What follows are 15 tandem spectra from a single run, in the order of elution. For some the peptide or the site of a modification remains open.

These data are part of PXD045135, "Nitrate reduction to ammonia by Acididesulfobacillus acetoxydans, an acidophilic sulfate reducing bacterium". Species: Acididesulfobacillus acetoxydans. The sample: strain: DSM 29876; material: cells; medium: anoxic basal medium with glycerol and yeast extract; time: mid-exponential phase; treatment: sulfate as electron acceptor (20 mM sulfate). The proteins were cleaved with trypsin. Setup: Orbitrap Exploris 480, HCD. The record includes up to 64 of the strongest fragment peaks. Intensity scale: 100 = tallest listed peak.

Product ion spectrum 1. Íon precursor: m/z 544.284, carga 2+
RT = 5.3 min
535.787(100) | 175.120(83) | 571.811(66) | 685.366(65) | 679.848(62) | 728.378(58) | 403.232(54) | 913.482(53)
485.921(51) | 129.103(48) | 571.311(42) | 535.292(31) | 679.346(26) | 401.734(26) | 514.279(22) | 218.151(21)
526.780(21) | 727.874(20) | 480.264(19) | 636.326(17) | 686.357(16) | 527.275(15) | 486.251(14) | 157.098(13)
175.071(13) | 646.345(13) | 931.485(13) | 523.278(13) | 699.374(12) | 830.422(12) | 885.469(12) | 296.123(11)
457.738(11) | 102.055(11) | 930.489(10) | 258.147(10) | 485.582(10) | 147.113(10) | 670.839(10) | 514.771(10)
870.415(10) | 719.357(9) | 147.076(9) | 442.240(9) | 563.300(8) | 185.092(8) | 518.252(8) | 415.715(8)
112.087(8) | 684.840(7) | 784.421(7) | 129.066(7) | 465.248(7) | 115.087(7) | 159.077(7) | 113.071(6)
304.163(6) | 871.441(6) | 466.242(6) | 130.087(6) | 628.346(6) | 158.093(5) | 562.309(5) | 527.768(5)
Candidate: SAVMHKTDAK
Confidence in the match: strong, 90%
Other contenders: -
Observed mass: 1086.553 Da
What each peak is:
- y1-H2O, 129.103
- y1-NH3, 130.087
- y1, 147.113
- b2, 159.077
- y2, 218.151
- b3, 258.147
- y7++, 415.715
- y8++, 465.248
- b6-H2O, 636.326
- y6, 699.374
- y7, 830.422
- b8, 870.415

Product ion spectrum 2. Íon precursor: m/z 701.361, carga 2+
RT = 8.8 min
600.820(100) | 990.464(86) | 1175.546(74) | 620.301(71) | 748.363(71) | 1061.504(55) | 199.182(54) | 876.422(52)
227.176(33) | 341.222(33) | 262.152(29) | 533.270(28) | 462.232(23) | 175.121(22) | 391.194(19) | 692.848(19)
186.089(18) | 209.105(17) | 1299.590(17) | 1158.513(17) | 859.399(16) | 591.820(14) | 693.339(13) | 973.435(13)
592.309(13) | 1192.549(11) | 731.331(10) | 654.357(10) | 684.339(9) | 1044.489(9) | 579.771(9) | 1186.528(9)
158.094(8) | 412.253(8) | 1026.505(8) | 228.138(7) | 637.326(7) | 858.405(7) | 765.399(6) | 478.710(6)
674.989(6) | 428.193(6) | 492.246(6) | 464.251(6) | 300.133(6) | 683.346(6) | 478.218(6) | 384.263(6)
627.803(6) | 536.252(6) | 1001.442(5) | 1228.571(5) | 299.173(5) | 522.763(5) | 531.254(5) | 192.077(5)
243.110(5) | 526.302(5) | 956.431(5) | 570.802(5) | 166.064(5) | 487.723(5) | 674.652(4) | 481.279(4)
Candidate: LLNANQQSAAESR
Confidence in the match: very strong, 99%
Other contenders: -
Observed mass: 1400.707 Da
What each peak is:
- y1-NH3, 158.094
- y1, 175.121
- int. NA, 186.089
- a2, 199.182
- b2, 227.176
- int. LN, 228.138
- int. NQ, 243.110
- y2, 262.152
- int. LNA, 299.173
- int. NAN, 300.133
- b3, 341.222
- a4, 384.263
- y3, 391.194
- b4, 412.253
- int. NANQ, 428.193
- y4, 462.232
- b5, 526.302
- y10++, 531.254
- y5, 533.270
- y11-NH3++, 579.771
- y6, 620.301
- b6-NH3, 637.326
- b6, 654.357
- p-NH3++, 692.848
- y7-NH3, 731.331
- y7, 748.363
- b7-NH3, 765.399
- y8-H2O, 858.405
- y8-NH3, 859.399
- y8, 876.422
- y9-NH3, 973.435
- y9, 990.464
- y10-NH3, 1044.489
- y10, 1061.504
- y11-NH3, 1158.513
- y11, 1175.546

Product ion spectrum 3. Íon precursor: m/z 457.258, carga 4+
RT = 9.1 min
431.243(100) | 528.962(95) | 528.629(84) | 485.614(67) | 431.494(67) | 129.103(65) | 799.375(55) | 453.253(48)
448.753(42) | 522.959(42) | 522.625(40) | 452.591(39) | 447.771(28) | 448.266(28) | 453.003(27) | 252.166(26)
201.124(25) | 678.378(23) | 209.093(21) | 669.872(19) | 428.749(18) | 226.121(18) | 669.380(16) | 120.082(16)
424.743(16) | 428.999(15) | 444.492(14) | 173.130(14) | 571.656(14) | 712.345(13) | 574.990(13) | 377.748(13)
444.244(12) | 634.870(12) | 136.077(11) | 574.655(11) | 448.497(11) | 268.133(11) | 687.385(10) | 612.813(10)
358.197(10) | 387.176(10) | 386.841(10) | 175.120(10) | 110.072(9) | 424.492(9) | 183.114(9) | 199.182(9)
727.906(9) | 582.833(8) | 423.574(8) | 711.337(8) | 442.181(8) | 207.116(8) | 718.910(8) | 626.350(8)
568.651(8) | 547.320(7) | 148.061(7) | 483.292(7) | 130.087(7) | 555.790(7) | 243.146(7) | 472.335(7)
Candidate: NKEVSSAQIDRGRIPR
Confidence in the match: strong, 90%
Other contenders: -
Observed mass: 1825.003 Da
What each peak is:
- y1, 175.120
- b2-NH3, 226.121
- b2, 243.146
- y6+++, 252.166
- y6++, 377.748
- y11+++, 423.574
- y15++++, 428.749
- y15++++ 13C, 428.999
- y12+++, 452.591
- p-NH3++++, 453.003
- b4-H2O, 453.253
- y8-NH3++, 483.292
- y13+++, 485.614
- y14+++, 528.629
- y14+++ 13C, 528.962
- y9-NH3++, 547.320
- y10-NH3++, 582.833
- y11-NH3++, 626.350
- y11++, 634.870
- y12-H2O++, 669.380
- y12-NH3++, 669.872
- y12++, 678.378
- y13-H2O++, 718.910
- y13++, 727.906

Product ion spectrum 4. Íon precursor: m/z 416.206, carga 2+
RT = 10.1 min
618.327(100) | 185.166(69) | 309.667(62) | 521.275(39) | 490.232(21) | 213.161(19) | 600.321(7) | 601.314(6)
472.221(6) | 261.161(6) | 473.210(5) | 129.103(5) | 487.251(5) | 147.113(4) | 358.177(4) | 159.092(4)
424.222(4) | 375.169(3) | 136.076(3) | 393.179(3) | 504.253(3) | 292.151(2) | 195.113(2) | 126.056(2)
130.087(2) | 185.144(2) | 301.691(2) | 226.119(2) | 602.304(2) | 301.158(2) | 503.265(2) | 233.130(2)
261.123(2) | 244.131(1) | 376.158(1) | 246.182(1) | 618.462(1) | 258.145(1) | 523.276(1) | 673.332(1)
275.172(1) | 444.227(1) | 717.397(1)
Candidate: ASWPDQK
Confidence in the match: strong, 90%
Other contenders: -
Observed mass: 830.397 Da
What each peak is:
- y1-H2O, 129.103
- y1-NH3, 130.087
- y1, 147.113
- Imm-W, 159.092
- y4++, 244.131
- y2-NH3, 258.145
- y2, 275.172
- y4, 487.251
- y5, 673.332

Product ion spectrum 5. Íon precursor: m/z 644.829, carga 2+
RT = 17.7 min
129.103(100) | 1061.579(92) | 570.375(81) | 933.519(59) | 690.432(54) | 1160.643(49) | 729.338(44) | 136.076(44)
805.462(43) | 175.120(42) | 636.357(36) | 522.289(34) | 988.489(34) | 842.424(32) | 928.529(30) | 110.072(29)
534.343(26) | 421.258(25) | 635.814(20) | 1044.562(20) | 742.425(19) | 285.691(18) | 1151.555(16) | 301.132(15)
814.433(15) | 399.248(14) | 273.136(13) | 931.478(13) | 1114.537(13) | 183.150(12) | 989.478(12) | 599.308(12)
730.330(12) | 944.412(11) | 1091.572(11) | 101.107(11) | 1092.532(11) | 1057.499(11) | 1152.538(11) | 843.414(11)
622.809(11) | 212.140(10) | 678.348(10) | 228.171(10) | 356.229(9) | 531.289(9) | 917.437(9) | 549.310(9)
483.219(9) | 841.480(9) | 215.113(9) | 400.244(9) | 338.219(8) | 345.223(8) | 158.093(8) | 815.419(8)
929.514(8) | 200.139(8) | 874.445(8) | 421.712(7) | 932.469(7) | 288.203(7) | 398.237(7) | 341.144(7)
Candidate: (pyro)-QTGAGGREGFLGR
Confidence in the match: strong, 90%
Other contenders: -
Observed mass: 1287.643 Da
What each peak is:
- y1-NH3, 158.093
- y1, 175.120
- y2-NH3, 215.113
- b4, 341.144
- y3, 345.223
- y5, 549.310
- p-H2O++, 635.814
- y6, 678.348
- y8-NH3, 874.445
- y9-NH3, 931.478
- b10, 944.412
- b11, 1057.499
- b12, 1114.537

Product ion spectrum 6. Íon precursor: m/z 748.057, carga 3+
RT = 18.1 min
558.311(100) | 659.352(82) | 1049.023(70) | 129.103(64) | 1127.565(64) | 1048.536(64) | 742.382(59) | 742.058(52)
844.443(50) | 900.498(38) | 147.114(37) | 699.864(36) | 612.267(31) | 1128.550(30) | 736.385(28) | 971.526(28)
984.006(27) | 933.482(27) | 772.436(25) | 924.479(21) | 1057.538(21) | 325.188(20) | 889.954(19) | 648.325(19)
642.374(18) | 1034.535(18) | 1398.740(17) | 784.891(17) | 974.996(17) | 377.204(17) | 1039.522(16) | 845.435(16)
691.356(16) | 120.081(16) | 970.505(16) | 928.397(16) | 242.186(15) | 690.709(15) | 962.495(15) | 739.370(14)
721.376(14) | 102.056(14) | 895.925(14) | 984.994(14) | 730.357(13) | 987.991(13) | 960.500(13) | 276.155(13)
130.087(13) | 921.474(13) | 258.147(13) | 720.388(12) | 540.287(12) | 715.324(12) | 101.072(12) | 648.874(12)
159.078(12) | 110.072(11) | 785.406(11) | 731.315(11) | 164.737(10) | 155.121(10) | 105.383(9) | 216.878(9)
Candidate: ASFGREPVPADVGREPLSTEK
Confidence in the match: strong, 90%
Other contenders: -
Observed mass: 2241.149 Da
What each peak is:
- Imm-E, 102.056
- Imm-F, 120.081
- y1-H2O, 129.103
- y1-NH3, 130.087
- y1, 147.114
- b2, 159.078
- y2-H2O, 258.147
- y2, 276.155
- y3, 377.204
- y10++, 558.311
- y13-NH3++, 691.356
- y13++, 699.864
- p-H2O+++, 742.058
- p-NH3+++, 742.382
- b15++, 784.891
- y7-H2O, 785.406
- b8, 844.443
- b17++, 889.954
- b18-H2O++, 924.479
- b18++, 933.482
- y18-NH3++, 960.500
- b19-H2O++, 974.996
- b19++, 984.006
- b20-H2O++, 1039.522
- b20++, 1048.536
- b11, 1127.565
- y13, 1398.740

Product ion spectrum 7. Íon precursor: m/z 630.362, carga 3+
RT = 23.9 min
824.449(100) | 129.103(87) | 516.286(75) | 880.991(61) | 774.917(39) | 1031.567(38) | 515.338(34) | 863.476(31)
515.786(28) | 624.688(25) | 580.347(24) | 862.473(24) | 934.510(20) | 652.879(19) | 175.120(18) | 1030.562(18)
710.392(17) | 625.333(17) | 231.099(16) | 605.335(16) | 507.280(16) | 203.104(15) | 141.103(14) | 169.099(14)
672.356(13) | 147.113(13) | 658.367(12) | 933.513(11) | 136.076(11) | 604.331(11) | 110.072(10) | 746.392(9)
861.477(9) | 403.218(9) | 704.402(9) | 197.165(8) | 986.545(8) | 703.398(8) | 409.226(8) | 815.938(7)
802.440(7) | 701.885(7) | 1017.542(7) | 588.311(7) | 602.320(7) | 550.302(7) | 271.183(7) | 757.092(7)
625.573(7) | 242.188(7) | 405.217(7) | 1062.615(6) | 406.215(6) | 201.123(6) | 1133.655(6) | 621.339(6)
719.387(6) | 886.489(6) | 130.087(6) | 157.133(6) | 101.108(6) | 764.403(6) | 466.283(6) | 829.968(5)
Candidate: KLVEDLQKLRQEAYR
Confidence in the match: very strong, 99%
Other contenders: -
Observed mass: 1888.064 Da
What each peak is:
- a1, 101.108
- Imm-Y, 136.076
- y1, 175.120
- b2, 242.188
- y3, 409.226
- p-NH3+++, 624.688
- y10++, 652.879
- y11-NH3++, 701.885
- y11++, 710.392
- y12++, 774.917
- y13-NH3++, 815.938
- y13++, 824.449
- y14++, 880.991

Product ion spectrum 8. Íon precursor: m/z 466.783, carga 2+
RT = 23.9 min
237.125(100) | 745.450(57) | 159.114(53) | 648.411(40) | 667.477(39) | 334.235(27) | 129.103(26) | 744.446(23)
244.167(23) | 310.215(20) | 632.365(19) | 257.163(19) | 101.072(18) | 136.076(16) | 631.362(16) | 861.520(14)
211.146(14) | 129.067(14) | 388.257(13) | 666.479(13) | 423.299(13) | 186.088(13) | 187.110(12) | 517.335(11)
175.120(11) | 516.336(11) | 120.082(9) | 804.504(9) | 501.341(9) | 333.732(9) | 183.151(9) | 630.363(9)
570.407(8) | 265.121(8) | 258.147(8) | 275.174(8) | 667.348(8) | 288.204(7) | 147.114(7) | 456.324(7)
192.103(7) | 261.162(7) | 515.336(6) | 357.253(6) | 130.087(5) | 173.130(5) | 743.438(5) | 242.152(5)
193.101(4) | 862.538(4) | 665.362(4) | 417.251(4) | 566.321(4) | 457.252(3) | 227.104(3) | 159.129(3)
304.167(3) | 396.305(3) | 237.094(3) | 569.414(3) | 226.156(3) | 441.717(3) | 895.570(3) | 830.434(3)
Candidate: AGGVFLLQK
Confidence in the match: very strong, 99%
Other contenders: -
Observed mass: 931.551 Da
What each peak is:
- a2, 101.072
- Imm-F, 120.082
- b2, 129.067
- y1-H2O, 129.103
- y1-NH3, 130.087
- y1, 147.114
- b3, 186.088
- y2-H2O, 257.163
- y2-NH3, 258.147
- y2, 275.174
- y3, 388.257
- y4, 501.341
- y5, 648.411
- y7, 804.504
- y8, 861.520

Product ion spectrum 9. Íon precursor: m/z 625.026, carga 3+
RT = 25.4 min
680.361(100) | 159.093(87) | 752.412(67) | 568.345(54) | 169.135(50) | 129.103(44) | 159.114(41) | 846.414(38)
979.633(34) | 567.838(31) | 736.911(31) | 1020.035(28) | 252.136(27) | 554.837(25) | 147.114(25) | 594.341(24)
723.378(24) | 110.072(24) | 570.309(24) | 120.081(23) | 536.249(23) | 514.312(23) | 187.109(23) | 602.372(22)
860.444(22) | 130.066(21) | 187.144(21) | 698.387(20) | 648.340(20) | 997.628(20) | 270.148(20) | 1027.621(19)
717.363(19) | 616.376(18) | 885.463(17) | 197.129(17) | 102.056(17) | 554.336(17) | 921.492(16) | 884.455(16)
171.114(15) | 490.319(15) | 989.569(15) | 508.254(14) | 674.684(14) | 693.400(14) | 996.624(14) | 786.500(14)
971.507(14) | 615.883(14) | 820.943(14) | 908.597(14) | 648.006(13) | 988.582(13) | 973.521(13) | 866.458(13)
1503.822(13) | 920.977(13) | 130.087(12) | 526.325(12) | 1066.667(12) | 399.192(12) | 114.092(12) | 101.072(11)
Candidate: SVTLSSTMSPAVKINPLK
Confidence in the match: strong, 90%
Other contenders: -
Observed mass: 1872.056 Da
What each peak is:
- y1-H2O, 129.103
- y1-NH3, 130.087
- y1, 147.114
- a2, 159.114
- b2, 187.109
- b3-H2O, 270.148
- y9++, 490.319
- y13++, 693.400
- y14++, 736.911
- y9, 979.633
- y10, 1066.667
Probably mixed in: LGTQGLQWPVPTAEHPGTKFLHEGKFSR [z=5] - b2 171.114, y5 594.341, b7 698.387, y6 723.378, y7 860.444, y8 973.521, y13 1503.822

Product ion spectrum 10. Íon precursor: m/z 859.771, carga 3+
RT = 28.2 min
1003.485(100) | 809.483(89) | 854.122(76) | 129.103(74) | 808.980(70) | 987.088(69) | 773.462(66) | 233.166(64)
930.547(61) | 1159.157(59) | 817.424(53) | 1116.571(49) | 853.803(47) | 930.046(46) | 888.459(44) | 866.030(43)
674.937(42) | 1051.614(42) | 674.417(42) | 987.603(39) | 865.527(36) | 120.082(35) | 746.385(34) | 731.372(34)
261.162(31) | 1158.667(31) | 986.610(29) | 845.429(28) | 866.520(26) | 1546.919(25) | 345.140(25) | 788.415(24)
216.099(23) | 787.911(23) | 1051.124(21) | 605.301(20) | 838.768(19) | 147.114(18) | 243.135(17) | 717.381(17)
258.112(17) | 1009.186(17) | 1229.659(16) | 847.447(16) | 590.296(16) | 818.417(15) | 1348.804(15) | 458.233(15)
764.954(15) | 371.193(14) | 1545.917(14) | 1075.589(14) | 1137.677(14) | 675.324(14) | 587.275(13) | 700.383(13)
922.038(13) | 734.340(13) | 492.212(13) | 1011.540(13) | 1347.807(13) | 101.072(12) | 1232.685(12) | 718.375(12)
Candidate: SEKTM(ox)QEKLAGELLDAANNAGGSVK
Confidence in the match: strong, 90%
Other contenders: -
Observed mass: 2576.291 Da
What each peak is:
- Imm-Q, 101.072
- y1-H2O, 129.103
- y1, 147.114
- b13++, 731.372
- y8, 746.385
- b14++, 787.911
- b14++ 13C, 788.415
- y9, 817.424
- b15++, 845.429
- y10, 888.459
- y11, 1003.485
- y12, 1116.571
- y13, 1229.659

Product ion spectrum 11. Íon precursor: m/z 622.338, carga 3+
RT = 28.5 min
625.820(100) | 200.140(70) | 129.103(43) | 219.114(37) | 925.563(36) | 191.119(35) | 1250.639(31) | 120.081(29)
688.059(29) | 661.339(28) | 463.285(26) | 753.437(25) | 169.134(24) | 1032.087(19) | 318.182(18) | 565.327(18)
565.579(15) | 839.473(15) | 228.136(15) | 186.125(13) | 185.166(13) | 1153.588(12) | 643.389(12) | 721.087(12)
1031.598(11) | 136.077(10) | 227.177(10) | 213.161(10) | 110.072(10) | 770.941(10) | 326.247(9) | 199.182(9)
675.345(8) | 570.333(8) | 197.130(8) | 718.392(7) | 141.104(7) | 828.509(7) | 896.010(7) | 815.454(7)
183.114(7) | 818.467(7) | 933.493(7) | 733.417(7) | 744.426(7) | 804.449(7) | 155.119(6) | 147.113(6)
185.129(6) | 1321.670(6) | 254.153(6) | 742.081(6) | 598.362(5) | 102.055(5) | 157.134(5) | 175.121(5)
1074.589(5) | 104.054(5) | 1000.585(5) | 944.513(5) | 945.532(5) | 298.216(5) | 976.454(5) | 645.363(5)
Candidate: AFVILAPGYEASEELKK
Confidence in the match: strong, 90%
Other contenders: -
Observed mass: 1863.992 Da
What each peak is:
- Imm-E, 102.055
- Imm-F, 120.081
- y1-H2O, 129.103
- Imm-Y, 136.077
- y1, 147.113
- a2, 191.119
- b2, 219.114
- int. ILA, 298.216
- b3, 318.182
- int. VIL, 326.247
- y11++, 625.820
- y12++, 661.339
- y6, 733.417
- y7, 804.449
- y8, 933.493
- y10, 1153.588
- y11, 1250.639
- y12, 1321.670

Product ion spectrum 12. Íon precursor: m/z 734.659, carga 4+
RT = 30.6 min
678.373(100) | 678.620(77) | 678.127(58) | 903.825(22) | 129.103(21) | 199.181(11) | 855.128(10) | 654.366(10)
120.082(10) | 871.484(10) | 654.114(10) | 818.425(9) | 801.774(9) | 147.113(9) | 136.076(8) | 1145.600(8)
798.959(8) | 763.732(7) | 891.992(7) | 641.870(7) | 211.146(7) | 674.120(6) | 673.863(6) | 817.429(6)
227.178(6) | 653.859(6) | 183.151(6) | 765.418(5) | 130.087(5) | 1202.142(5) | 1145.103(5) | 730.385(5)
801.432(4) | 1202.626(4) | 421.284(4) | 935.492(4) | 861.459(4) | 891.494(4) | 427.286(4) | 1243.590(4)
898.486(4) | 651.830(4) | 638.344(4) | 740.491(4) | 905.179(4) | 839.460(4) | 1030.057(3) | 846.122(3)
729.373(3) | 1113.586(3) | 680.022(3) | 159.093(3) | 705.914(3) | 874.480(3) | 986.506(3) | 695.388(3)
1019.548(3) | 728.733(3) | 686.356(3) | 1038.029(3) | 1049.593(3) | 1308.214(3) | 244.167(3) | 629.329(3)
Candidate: LLPPIITENYGQWKYHEIPRAGVLK
Confidence in the match: strong, 90%
Other contenders: -
Observed mass: 2934.607 Da
What each peak is:
- y1-H2O, 129.103
- y1-NH3, 130.087
- Imm-Y, 136.076
- y1, 147.113
- Imm-W, 159.093
- a2, 199.181
- b2, 227.178
- y5++, 244.167
- b4, 421.284
- y8++, 427.286
- y11++, 641.870
- y22++++, 653.859
- y22++++ 13C, 654.114
- y22++++ 13C2, 654.366
- y23++++, 678.127
- y23++++ 13C, 678.373
- y23++++ 13C2, 678.620
- y12++, 705.914
- y7, 740.491
- y19+++, 763.732
- y13++, 798.959
- y20+++, 801.432
- y20+++ 13C, 801.774
- y22+++, 871.484
- y15++, 891.494
- y15++ 13C, 891.992
- y23+++, 903.825
- y17++, 1030.057
- y19++, 1145.103
- y19++ 13C, 1145.600

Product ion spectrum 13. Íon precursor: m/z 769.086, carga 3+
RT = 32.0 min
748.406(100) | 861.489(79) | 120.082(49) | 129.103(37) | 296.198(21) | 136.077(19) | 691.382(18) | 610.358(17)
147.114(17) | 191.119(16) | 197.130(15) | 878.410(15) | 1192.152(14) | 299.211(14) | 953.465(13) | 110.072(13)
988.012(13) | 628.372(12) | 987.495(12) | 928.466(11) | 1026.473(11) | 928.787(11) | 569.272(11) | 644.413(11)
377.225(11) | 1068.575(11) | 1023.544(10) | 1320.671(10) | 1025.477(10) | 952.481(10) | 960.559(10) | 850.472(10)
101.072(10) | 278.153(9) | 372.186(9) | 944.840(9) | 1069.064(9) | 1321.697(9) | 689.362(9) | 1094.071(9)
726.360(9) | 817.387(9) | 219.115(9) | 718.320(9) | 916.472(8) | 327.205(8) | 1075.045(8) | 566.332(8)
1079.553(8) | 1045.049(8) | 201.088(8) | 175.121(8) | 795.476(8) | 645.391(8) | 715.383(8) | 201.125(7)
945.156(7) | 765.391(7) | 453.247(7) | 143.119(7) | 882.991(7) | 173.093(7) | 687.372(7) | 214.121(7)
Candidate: LGGVTTVFTGPGSGNVIGGTGVVMK
Confidence in the match: strong, 90%
Other contenders: -
Observed mass: 2304.236 Da
What each peak is:
- Imm-F, 120.082
- y1-H2O, 129.103
- a2, 143.119
- y1, 147.114
- int. GGV, 214.121
- y2, 278.153
- a4, 299.211
- b4, 327.205
- y3, 377.225
- b7-H2O, 610.358
- b7, 628.372
- y7, 691.382
- y16++, 715.383
- y8, 748.406
- y9, 861.489
- y10, 960.559

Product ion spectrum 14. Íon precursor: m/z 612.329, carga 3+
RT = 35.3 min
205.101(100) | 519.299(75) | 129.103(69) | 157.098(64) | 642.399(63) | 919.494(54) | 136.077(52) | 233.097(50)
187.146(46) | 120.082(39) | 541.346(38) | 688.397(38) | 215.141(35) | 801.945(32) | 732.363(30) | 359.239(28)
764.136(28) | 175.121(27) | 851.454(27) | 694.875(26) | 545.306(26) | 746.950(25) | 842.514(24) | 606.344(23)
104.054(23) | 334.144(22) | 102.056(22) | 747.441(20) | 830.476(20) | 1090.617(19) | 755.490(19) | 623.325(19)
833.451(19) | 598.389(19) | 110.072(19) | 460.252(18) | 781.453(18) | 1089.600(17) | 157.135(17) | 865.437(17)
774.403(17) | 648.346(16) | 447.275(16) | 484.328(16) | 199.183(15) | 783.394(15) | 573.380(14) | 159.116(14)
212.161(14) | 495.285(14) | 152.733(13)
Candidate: TMTLADLGLSALEPKM(ox)K
Confidence in the match: strong, 90%
Other contenders: -
Observed mass: 1833.965 Da
What each peak is:
- Imm-E, 102.056
- Imm-M, 104.054
- y1-H2O, 129.103
- a2, 205.101
- b2, 233.097
- b3, 334.144
- y8++, 460.252
- y4, 519.299
- y10++, 545.306
- y5, 648.346
- y13++, 694.875
- y15++, 801.945
- y8, 919.494
- y10, 1089.600
Probably mixed in: LKSVGILPKELAENLSITGPVLR [z=4] - y1 175.121, y4 484.328, y5 541.346, y6 642.399, y8 842.514

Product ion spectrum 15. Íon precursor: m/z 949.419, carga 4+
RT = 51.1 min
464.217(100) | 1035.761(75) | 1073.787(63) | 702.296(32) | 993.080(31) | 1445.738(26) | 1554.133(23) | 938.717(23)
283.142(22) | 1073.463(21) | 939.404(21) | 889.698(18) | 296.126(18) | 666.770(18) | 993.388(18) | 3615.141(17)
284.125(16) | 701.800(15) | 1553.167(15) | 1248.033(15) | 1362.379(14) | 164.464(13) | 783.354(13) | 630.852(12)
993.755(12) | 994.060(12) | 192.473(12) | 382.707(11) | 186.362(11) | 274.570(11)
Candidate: unknown
Observed mass: 3793.647 Da